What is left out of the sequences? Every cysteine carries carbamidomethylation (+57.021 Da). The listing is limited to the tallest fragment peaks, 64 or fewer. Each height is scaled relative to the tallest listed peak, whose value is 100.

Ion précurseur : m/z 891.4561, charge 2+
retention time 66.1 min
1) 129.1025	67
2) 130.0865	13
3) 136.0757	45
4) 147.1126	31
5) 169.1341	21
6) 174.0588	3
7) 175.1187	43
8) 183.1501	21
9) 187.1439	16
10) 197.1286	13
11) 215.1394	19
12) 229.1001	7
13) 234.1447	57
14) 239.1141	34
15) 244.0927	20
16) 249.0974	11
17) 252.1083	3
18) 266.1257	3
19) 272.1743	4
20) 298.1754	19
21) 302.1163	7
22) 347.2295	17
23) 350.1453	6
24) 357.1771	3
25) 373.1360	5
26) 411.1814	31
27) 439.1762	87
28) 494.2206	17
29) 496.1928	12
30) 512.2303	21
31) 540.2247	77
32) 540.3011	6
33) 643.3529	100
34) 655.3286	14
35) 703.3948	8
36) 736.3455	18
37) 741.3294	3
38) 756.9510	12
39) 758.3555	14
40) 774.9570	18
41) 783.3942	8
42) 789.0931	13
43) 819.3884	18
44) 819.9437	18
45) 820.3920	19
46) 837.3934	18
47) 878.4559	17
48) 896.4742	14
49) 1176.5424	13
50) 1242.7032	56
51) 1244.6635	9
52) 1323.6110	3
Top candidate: (+42.01)-MQHTPVTIEDQLISK
ID confidence: almost certain
Not ruled out: nothing close
PTMs: acetylation on the N-terminus | Molecular formula: C77H128N20O26S | Mass error: -3.0 ppm | Explained intensity: 65% | Backbone bonds with an ion: 10 of 14 | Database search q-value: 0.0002 | Precursor neutral mass: 1780.898 Da
Peak annotations: 129.1025 -> y1-H2O, 130.0865 -> y1-NH3, 147.1126 -> y1, 169.1341 -> int PV-CO, 174.0588 -> b1, 187.1439 -> int TI-CO, 197.1286 -> int PV, 215.1394 -> int TI, 234.1447 -> y2, 239.1141 -> int HT, 244.0927 -> int DQ, 266.1257 -> int QH, 298.1754 -> int TPV, 302.1163 -> b2, 347.2295 -> y3, 357.1771 -> int DQL, 373.1360 -> int EDQ, 411.1814 -> a3, 439.1762 -> b3, 512.2303 -> a4, 540.2247 -> b4, 540.3011 -> int PVTIE, 655.3286 -> int PVTIED, 703.3948 -> y6, 736.3455 -> b6, 819.3884 -> b7-H2O, 820.3920 -> b7-H2O iso1, 837.3934 -> b7, 1176.5424 -> b10-H2O, 1242.7032 -> y11

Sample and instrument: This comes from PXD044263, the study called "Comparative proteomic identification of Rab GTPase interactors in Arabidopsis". Sample source (organism): Arabidopsis thaliana. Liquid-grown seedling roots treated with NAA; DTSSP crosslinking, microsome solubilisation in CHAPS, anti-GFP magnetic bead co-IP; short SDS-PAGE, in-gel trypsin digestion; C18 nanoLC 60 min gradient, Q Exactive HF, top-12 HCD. Proteolytic enzyme: trypsin.